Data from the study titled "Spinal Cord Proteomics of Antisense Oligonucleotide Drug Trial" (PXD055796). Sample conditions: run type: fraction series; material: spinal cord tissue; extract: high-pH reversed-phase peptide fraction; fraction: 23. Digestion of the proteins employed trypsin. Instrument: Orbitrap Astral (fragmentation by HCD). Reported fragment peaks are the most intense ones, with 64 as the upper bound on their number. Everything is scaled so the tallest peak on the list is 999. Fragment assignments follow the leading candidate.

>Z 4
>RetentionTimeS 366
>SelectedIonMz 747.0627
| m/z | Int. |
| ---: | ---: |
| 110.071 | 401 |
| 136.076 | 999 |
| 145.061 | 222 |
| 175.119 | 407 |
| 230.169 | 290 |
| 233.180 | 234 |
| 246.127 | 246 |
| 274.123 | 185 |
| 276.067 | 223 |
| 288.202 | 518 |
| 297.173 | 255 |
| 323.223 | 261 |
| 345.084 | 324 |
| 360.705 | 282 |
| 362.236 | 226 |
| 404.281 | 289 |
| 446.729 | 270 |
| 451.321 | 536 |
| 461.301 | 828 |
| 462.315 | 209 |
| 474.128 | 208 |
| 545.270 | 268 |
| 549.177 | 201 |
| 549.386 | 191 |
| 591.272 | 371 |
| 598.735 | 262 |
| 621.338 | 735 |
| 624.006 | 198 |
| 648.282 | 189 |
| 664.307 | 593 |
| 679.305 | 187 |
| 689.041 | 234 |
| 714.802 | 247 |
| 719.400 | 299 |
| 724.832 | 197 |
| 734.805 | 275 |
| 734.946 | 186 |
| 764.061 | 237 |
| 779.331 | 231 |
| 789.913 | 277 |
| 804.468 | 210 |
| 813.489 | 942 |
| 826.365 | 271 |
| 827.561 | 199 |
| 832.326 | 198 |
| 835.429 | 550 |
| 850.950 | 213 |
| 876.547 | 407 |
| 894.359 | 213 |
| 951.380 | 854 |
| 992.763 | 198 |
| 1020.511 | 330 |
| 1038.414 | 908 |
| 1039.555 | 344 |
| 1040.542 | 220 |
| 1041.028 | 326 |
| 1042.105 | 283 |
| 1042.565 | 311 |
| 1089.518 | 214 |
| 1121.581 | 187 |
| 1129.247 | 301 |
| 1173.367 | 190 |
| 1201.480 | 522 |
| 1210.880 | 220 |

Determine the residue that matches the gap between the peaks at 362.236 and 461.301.
With a residue mass of 99.068, valine (V) matches the gap of 99.065.

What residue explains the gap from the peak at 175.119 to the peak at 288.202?
gap=113.083; residue=leucine or isoleucine (L/I); residue mass=113.084

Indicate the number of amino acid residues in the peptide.
Its length is 23 residues.

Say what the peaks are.
175.119 [y1] | 288.202 [y2] | 664.307 [y5] | 779.331 [y6] | 894.359 [y7] | 951.380 [y8] | 1038.414 [y9] | 1201.480 [y10] | 362.236 [b1] | 461.301 [b2] | 621.338 [b3] | 835.429 [b5] | 1020.511 [b7] | 549.177 [internal C(+57.02)IC(+57.02)D] | 136.076 [imm(Y)]

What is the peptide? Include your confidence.
(+304.21)-GVC(+57.02)VDGQC(+57.02)IC(+57.02)DSEYSGDDC(+57.02)SELR
Match confidence: 99%
Next best: none

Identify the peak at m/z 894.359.
m/z 894.359 represents y7, namely the last 7 residues (DDCSELR), charge 1+.

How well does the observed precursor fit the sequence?
The calculated value is m/z 747.0627, and the resulting error is 0.0 ppm.

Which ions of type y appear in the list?
y1, y2, y5, y6, y7, y8, y9 and y10.